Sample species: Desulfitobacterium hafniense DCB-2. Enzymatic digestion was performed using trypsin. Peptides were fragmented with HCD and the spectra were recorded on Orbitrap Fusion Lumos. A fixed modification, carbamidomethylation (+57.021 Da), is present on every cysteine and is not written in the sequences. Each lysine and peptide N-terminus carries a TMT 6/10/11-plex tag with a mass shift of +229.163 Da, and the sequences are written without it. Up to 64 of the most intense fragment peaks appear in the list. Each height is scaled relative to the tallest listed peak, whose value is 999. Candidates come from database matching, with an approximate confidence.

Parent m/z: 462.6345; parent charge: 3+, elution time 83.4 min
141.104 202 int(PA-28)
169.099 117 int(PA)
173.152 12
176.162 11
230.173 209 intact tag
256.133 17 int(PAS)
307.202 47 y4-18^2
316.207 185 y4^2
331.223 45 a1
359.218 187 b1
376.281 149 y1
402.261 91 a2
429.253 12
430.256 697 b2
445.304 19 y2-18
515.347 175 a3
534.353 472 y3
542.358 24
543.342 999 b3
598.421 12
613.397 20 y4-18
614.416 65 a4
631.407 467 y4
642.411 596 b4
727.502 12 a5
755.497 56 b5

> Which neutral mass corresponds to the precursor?
M = (m/z − 1.00728) × 3 = 1384.882 Da.

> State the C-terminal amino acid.
K, lysine.

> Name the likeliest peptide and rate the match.
#1 EAIVIPASK, near certain

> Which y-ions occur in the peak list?
y1, y3 and y4.